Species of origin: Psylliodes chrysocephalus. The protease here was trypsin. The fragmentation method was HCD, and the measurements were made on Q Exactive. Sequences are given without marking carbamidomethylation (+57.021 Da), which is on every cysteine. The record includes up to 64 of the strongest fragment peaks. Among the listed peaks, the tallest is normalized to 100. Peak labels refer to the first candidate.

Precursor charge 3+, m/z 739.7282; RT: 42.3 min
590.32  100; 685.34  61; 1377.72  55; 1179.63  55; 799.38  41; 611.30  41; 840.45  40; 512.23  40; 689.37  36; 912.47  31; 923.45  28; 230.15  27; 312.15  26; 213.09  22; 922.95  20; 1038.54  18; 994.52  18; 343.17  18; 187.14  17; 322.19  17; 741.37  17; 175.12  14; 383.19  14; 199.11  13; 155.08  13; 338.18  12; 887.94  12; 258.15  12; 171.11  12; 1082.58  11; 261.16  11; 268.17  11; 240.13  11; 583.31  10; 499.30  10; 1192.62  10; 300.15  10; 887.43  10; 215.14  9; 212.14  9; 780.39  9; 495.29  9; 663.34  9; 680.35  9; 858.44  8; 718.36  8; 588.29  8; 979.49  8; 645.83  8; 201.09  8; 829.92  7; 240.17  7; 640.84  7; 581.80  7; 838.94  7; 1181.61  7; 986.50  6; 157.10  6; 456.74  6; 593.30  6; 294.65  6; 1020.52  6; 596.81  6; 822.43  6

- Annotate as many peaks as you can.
  m/z 155.08: int(PG)
m/z 171.11: int(VA)
m/z 175.12: y1
m/z 199.11: int(PT)
m/z 201.09: int(AE)
m/z 212.14: b2-H2O
m/z 213.09: int(PD)
m/z 230.15: b2
m/z 268.17: int(PGI)
m/z 294.65: y4^2+
m/z 300.15: int(VAE)
m/z 312.15: int(PDV)
m/z 322.19: y2
m/z 343.17: y5^2+
m/z 383.19: int(PDVA)
m/z 456.74: y7^2+
m/z 495.29: int(PGILN)
m/z 512.23: int(PDVAE)
m/z 581.80: y10-NH3^2+
m/z 588.29: y4
m/z 590.32: y10^2+
m/z 596.81: b12^2+
m/z 611.30: int(PDVAEV)
m/z 640.84: y11^2+
m/z 663.34: y18^3+
m/z 680.35: y12-H2O^2+
m/z 685.34: y5
m/z 689.37: y12^2+
m/z 741.37: b7
m/z 799.38: y6
m/z 822.43: b8-H2O
m/z 838.94: y15^2+
m/z 840.45: b8
m/z 912.47: y7
m/z 994.52: y18^2+
m/z 1020.52: b10-H2O
m/z 1038.54: b10
m/z 1082.58: y9
m/z 1179.63: y10
m/z 1192.62: b12
m/z 1377.72: y12

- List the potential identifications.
  TKPDVAEVPTPGILNPHEFR
Confidence in the match: near certain